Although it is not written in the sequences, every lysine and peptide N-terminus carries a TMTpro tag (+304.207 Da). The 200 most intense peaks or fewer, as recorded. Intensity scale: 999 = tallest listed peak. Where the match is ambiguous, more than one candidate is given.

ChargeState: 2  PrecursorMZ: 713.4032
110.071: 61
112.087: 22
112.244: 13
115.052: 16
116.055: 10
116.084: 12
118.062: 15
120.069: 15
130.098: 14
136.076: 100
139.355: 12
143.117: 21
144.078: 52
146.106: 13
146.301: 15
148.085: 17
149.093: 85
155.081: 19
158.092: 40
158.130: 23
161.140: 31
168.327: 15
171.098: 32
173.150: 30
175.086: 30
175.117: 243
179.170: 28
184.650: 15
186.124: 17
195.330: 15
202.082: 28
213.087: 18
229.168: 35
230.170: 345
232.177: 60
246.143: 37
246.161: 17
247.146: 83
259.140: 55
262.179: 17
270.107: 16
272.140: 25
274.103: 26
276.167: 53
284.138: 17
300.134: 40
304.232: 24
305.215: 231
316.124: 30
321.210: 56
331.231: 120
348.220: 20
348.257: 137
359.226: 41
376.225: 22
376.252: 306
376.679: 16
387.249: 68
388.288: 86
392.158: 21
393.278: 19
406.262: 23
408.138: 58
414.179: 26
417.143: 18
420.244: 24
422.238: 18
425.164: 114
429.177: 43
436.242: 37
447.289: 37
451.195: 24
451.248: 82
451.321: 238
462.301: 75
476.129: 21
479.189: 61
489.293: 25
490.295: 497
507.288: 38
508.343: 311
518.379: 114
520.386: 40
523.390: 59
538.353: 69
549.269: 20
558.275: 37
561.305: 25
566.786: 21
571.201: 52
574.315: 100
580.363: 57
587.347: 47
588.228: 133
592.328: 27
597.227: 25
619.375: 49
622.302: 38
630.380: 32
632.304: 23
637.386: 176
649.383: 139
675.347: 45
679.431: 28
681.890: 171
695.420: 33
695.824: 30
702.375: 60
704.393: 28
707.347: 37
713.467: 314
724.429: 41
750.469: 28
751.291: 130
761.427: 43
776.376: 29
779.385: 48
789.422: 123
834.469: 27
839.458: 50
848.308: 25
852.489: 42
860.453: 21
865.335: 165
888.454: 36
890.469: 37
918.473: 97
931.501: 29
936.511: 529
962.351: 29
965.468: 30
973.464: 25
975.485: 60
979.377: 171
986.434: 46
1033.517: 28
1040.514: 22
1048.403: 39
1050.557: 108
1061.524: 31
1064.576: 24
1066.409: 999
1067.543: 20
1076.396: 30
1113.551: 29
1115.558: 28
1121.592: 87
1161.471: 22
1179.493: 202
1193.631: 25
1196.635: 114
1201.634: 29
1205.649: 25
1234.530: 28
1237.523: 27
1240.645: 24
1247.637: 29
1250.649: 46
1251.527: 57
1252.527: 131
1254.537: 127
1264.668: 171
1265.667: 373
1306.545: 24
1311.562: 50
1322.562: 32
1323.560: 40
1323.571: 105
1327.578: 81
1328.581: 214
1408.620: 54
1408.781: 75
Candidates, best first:
  ANPW[Oxidation]EGK	probable
PTMs: oxidation on W4
Formula: C52[13C]14H102N12[15N]4O18
Calculated monoisotopic mass: 1424.7909 Da
Measured neutral mass: 1424.792 Da
Assignments:
451.321	y1
508.343	y2
637.386	y3
839.458	y4
936.511	y5
1050.557	y6
376.252	b1
490.295	b2
587.347	b3
789.422	b4
918.473	b5
975.485	b6
619.375	y3-18
348.257	a1
462.301	a2
761.427	a4
890.469	a5
704.393	p-18^2
414.179	internal-NPW[Oxidation]
429.177	internal-PW[Oxidation]E
305.215	intact tag

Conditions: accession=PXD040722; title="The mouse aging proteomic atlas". The sample derives from Mus musculus. Conditions of this sample: strain: C57BL/6J; genotype: wild type; mixed in run: ages 6, 15, 24 and 30 months. The enzyme used for digestion was trypsin. MS instrument: Orbitrap Fusion Lumos.